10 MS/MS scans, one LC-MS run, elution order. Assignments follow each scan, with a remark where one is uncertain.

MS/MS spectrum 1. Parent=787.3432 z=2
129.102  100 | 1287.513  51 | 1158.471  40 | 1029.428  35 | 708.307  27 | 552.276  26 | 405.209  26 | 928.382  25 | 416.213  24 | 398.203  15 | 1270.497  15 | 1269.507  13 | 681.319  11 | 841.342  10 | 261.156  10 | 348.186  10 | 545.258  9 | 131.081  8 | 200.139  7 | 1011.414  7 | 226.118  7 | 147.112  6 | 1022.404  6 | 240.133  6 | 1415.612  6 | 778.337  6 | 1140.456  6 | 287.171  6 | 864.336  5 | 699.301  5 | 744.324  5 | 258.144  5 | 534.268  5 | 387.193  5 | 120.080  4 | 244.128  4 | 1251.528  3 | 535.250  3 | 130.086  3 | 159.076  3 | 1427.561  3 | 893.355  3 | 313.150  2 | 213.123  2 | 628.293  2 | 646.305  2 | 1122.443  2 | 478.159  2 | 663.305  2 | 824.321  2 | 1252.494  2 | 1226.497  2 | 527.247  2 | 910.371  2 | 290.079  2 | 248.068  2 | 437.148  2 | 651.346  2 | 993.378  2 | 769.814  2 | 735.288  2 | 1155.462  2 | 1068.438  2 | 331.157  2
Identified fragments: y1 +K = 147.11, y2 +N = 261.16, y3 +S = 348.19, y4 +G = 405.21, y5 +F = 552.28, y6 +E = 681.32, y7 +C(cam) = 841.34, y8 +S = 928.38, y9 +T = 1029.43, y10 +E = 1158.47, y11 +E = 1287.51, y12 +K = 1415.61, y12 2+ = 708.31, b2 +SA = 159.08, b3 +K = 287.17, b4 +E = 416.21, b5 +E = 545.26, b6 +T = 646.31, b9 +SC(cam)E = 1022.40, b11 +FG = 1226.50, b13 +SN = 1427.56, y1-H2O = 129.10, y1-NH3 = 130.09, y2-NH3 = 244.13, y3-NH3 = 331.16, y4-H2O = 387.19, y5-H2O = 534.27, y5-NH3 = 535.25, y6-H2O = 663.31, y7-NH3 = 824.32, y8-H2O = 910.37, y9-H2O = 1011.41, y10-H2O = 1140.46, y11-H2O = 1269.51, y11-NH3 = 1270.50, y12-H2O 2+ = 699.30, b4-H2O = 398.20, b5-H2O = 527.25, b6-H2O = 628.29, a2 = 131.08, parent-H2O 2+ = 778.34, internal AK = 200.14, internal KE-H2O = 240.13, internal SC(cam) = 248.07, internal KE = 258.14, internal C(cam)E = 290.08, internal C(cam)EF = 437.15, internal ETSC(cam) = 478.16, F immonium = 120.08
Match: SAKEETSC(cam)EFGSNK
Chance of being right: 99%
Alternative assignments: none close
Chemical formula: C63H100N18O27S | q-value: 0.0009

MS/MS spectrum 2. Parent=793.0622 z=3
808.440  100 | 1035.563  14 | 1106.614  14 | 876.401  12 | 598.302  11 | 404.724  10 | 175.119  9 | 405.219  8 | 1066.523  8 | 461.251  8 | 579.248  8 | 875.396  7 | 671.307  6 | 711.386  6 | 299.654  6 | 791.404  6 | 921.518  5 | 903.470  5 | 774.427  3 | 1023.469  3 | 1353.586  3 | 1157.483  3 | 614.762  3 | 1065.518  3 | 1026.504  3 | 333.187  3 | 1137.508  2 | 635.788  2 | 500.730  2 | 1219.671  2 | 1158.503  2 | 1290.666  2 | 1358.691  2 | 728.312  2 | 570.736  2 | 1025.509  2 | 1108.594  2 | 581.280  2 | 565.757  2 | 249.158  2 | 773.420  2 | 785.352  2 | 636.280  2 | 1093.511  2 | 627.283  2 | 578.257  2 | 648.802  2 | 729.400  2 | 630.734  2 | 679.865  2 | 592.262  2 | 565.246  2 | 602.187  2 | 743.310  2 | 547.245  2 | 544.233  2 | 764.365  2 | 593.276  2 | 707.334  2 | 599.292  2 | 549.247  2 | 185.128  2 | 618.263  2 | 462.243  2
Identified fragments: y1 +R = 175.12, y3 +SA = 333.19, y4 +Q = 461.25, y5 +H = 598.30, y5 2+ = 299.65, y6 +I = 711.39, y7 +P = 808.44, y7 2+ = 404.72, y8 +I = 921.52, y9 +N = 1035.56, y10 +A = 1106.61, y11 +L = 1219.67, b5 = 602.19, b10 = 1157.48, b10 2+ = 579.25, b11 2+ +L = 635.79, b12 2+ +A = 671.31, y5-NH3 = 581.28, y7-NH3 = 791.40, b10-NH3 2+ = 570.74, b11-NH3 2+ = 627.28, internal AL = 185.13
Match: DM(ox)SHDKNLEALANIPIHQSAR at M+1
Chance of being right: 95%
Alternative assignments: none close
Chemical formula: C99H162N32O34S | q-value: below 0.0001

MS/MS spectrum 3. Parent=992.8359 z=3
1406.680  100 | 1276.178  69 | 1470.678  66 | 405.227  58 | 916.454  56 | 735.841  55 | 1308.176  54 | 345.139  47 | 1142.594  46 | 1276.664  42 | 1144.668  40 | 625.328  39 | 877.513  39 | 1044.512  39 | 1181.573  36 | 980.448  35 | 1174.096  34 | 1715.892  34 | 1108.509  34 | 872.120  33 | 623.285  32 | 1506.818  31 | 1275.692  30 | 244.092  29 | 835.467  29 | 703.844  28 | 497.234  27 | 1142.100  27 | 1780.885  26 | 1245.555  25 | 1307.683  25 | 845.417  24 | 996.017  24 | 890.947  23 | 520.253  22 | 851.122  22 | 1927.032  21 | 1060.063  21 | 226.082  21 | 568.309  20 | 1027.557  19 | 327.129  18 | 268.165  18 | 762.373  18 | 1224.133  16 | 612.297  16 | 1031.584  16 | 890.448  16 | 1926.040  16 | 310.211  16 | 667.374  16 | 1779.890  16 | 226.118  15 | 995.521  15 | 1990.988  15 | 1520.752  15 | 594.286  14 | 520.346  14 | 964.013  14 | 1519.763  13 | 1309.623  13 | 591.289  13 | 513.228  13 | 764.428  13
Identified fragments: y3 +MVR = 405.23, y4 +D = 520.25, y6 +IE = 762.37, y8 +AM(ox) = 980.45, y9 +Q = 1108.51, y10 +H = 1245.56, y10 2+ = 623.29, y12 +PQ = 1470.68, y12 2+ = 735.84, y15 +PVL = 1779.89, y15 2+ = 890.45, y17 2+ +PL = 995.52, y21 2+ = 1174.10, y24 2+ +PAV = 1307.68, b16 = 1506.82, y7-CH4SO = 845.42, y8-CH4SO = 916.45, y9-CH4SO = 1044.51, y10-CH4SO = 1181.57, y10-CH4SO 2+ = 591.29, y11-CH4SO = 1309.62, y12-CH4SO = 1406.68, y12-CH4SO 2+ = 703.84, y13-CH4SO = 1519.76, y15-CH4SO = 1715.89, y21-CH4SO 2+ = 1142.10, b3-H2O = 244.09, b4-H2O = 345.14, b6-H2O = 513.23, b7-H2O = 612.30, b14-H2O = 1276.66, internal PAV = 268.17, internal LPV = 310.21, internal PAVGGD = 497.23, internal PLPVL = 520.35, y15 2+ M+1 = 890.95, y17 2+ M+1 = 996.02, y21-CH4SO 2+ M+1 = 1142.59, y24 2+ M+1 = 1308.18, y15 M+1 = 1780.89
Match: SSSTPAVGGDKPLPVLPQHQAM(ox)IEDMVR
Chance of being right: 90%
Alternative assignments: none close
Chemical formula: C127H210N36O42S2 | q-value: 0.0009

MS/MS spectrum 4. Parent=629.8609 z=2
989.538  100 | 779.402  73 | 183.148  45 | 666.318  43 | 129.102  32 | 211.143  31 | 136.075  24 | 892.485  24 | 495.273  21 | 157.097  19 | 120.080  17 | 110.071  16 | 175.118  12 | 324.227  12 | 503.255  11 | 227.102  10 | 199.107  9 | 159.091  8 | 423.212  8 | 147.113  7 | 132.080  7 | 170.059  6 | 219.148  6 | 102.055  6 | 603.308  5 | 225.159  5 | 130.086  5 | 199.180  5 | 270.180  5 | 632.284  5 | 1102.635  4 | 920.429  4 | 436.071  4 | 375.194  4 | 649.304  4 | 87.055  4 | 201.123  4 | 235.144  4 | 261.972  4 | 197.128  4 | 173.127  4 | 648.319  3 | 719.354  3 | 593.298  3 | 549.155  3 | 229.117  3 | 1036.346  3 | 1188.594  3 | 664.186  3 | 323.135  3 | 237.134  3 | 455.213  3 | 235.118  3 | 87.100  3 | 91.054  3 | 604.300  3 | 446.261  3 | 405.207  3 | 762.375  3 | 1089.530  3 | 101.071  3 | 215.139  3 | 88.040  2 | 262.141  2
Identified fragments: y1 +R = 175.12, y3 +GE(me) = 375.19, y4 +Q = 503.26, y5 +Y = 666.32, y6 +L = 779.40, y7 +I = 892.49, y8 +P = 989.54, y8 2+ = 495.27, b2 +GV = 157.10, b3 +L = 270.18, y6-NH3 = 762.38, a2 = 129.10, internal LP-CO = 183.15, internal LP = 211.14, internal LPI = 324.23, Q immonium = 101.07, Y immonium = 136.08
Match: GVLPILYQGE(me)R
Chance of being right: 90%
Alternative assignments: none close
Chemical formula: C58H95N15O16 | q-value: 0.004

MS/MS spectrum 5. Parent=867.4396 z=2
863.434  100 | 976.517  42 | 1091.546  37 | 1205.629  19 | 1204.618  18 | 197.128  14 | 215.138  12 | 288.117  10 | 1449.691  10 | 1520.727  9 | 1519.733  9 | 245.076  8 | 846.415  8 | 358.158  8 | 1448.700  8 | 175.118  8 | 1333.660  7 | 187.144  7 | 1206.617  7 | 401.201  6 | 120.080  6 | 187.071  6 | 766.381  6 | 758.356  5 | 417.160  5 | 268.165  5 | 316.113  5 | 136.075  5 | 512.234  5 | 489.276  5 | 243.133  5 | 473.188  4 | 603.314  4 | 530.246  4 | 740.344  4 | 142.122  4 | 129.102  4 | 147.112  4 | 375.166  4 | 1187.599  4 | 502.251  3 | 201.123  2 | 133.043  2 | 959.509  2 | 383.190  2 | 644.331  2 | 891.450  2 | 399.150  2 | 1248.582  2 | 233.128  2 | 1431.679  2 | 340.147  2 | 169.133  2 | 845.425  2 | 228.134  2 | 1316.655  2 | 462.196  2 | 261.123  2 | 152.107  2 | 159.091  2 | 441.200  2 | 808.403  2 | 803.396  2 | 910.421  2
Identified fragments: none made
Match: unknown

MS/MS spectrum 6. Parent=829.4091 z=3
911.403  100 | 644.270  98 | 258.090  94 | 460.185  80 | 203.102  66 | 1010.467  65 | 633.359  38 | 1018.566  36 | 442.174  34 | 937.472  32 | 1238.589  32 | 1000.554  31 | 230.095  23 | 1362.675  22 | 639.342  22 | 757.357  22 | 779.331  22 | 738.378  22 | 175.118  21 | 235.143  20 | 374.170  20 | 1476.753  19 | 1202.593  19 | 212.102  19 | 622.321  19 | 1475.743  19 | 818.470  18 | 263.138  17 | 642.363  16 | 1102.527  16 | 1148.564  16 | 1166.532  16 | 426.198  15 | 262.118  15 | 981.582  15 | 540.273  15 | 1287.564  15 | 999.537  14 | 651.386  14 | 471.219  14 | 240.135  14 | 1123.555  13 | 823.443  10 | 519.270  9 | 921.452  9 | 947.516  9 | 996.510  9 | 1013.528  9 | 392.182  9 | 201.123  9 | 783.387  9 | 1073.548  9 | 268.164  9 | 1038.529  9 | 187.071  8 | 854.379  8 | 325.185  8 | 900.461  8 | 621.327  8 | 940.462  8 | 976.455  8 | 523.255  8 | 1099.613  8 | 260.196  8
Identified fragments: y1 +R = 175.12, y6 = 854.38, y7 +G = 911.40, y8 +V = 1010.47, y9 +I = 1123.56, y10 +D = 1238.59, b5 = 651.39, b7 +GD = 823.44, b8 +N = 937.47, b10 +PN = 1148.56, b12 +VD = 1362.68, b13 +I = 1475.74, b13 2+ = 738.38, internal PNVD = 426.20, b13 M+1 = 1476.75
Match: KLYFVGDNPNVDIVGC(cam)NLYER at M+1
Chance of being right: 99%
Alternative assignments: none close
Chemical formula: C111H169N29O34S | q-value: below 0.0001

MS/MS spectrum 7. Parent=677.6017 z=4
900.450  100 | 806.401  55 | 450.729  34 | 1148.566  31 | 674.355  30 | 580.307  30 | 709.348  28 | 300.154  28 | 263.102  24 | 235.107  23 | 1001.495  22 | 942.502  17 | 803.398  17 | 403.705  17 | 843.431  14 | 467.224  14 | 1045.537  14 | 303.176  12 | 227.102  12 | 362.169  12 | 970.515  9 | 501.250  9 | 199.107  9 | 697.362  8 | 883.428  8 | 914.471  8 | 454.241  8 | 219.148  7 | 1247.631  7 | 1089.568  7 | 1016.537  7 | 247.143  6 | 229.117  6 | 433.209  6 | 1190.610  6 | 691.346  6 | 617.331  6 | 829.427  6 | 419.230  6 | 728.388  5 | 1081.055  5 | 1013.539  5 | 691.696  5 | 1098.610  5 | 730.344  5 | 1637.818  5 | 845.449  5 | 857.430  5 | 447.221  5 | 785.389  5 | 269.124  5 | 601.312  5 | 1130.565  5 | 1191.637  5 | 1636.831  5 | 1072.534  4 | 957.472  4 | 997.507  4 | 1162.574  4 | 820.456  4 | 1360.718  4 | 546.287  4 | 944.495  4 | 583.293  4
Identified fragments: y2 +QR = 303.18, y6 = 674.36, y7 +E = 803.40, y8 +P = 900.45, y8 2+ = 450.73, y9 +T = 1001.50, y9 2+ = 501.25, y10 +F = 1148.57, y11 +V = 1247.63, y12 +L = 1360.72, y12 3+ = 454.24, y14 +FE = 1636.83, y19 3+ = 697.36, y20 2+ +A = 1081.06, b3 +ALD = 300.15, b4 +F = 447.22, b5 +V = 546.29, b6 +A = 617.33, b20 2+ = 1045.54, y7-H2O = 785.39, y8-NH3 = 883.43, y10-H2O = 1130.57, y20-NH3 2+ = 1072.53, a4 = 419.23, internal TP = 199.11, internal FV-CO = 219.15, internal PE = 227.10, internal LD = 229.12, internal DF-CO = 235.11, internal FV = 247.14, internal DF = 263.10, internal PGN = 269.12, internal DFV = 362.17, internal DFVA = 433.21, internal PGNGKF = 601.31
Match: ALDFVAPGNGKFELVFTPEGGKEQR at M+1
Chance of being right: 95%
Alternative assignments: none close
Chemical formula: C123H188N32O37 | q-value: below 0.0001

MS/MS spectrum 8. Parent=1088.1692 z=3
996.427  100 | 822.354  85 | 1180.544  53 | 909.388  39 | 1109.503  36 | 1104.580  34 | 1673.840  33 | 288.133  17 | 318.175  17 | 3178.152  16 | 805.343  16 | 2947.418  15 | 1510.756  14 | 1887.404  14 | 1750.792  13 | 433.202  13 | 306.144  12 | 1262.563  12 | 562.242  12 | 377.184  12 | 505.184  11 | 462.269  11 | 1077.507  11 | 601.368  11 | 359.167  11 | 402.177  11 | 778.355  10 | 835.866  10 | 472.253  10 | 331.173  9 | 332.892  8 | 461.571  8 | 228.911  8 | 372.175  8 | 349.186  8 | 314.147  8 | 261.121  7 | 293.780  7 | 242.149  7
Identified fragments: y3 +NGK = 318.18, y4 +D = 433.20, y5 +E = 562.24, y7 +PY = 822.35, y8 +S = 909.39, y9 +S = 996.43, y10 +I = 1109.50, y11 +A = 1180.54, b3 +FGT = 306.14, b4 +A = 377.18, b7 +LQC(cam) = 778.36, y7-NH3 = 805.34, b3-H2O = 288.13, b4-H2O = 359.17, b5-H2O = 472.25, a4 = 349.19, internal LQ = 242.15, internal PY = 261.12, internal LQC(cam) = 402.18
Match: FGTALQC(cam)IGDINKDGYNDVAISSPYEDNGK at M+1
Chance of being right: 50%
Alternative assignments: FGTALQC(cam)IGDINKDGYN(deam)DVAISSPYEDNGK, probability 20%; FGTALQC(cam)IGDIN(deam)KDGYNDVAISSPYEDNGK, probability 20%
The extra dalton could be deamidation or an isotope peak.

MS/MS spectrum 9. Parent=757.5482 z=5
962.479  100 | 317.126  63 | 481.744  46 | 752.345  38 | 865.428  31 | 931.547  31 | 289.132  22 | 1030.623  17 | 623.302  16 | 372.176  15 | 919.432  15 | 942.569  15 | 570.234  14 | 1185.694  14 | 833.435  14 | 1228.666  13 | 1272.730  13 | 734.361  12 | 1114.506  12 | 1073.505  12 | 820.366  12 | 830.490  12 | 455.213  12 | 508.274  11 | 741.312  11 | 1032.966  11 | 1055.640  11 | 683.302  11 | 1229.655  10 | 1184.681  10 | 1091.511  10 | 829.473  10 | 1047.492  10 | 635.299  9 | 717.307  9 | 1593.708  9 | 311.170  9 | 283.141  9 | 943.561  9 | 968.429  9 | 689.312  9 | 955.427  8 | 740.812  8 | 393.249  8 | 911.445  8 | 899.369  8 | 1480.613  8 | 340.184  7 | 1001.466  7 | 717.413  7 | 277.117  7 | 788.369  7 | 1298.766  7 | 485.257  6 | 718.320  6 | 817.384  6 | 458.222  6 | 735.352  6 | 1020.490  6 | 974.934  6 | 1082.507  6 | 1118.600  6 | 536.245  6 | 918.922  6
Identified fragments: y3 +FVK = 393.25, y4 +D = 508.27, y5 +D = 623.30, y6 +E = 752.35, y7 +L = 865.43, y8 +P = 962.48, y8 2+ = 481.74, y9 +E = 1091.51, b3 +C(cam)GV = 317.13, b12 3+ = 455.21, b16 2+ = 899.37, y9-H2O = 1073.51, a3 = 289.13, internal FE = 277.12, internal EPL = 340.18, internal PDVSH = 536.25, internal PLEDDF = 717.31
Match: C(cam)GVPDVSHFHVQGN(deam)M(ox)DIKDVEYFEPLEDDFVK at M+1
Chance of being right: 40%
Alternative assignments: C(cam)GVPDVSHFHVQGNM(ox)DIKDVEYFEPLEDDFVK at M+2, probability 35%; C(cam)GVPDVSHFHVQ(deam)GNM(ox)DIKDVEYFEPLEDDFVK at M+1, probability 10%
The extra dalton could be deamidation or an isotope peak.

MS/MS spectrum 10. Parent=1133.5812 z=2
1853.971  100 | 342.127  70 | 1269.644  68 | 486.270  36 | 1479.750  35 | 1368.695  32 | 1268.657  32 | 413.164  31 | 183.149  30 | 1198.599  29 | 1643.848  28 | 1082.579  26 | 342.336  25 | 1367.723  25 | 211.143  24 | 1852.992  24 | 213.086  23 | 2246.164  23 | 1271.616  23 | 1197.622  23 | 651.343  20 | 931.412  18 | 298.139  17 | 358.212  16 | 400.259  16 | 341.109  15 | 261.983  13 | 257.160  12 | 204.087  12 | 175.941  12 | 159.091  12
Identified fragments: y9 = 1082.58, y10 +D = 1197.62, y11 +A = 1268.66, y12 +V = 1367.72, y16 = 1852.99, b2 +DP = 213.09, b3 +E = 342.13, b4 +A = 413.16, internal PEA = 298.14, internal PIF = 358.21, internal PIFQ = 486.27
Match: DPEAPIFQVADYGLVQDLFK at M+1
Chance of being right: 55%
Alternative assignments: DPEAPIFQVADYGLVQ(deam)DLFK, probability 25%; DPEAPIFQ(deam)VADYGLVQDLFK, probability 5%
The extra dalton could be deamidation or an isotope peak.

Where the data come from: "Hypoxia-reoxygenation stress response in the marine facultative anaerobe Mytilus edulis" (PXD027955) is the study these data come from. This one is from Mytilus edulis. Conditions of this sample: material: digestive gland mitochondria; extract: phosphoprotein enrichment; treatment: hypoxia-reoxygenation (10 min anoxia, 15 min reoxygenation). Digestion of the proteins employed trypsin. Instrument of acquisition: Q Exactive.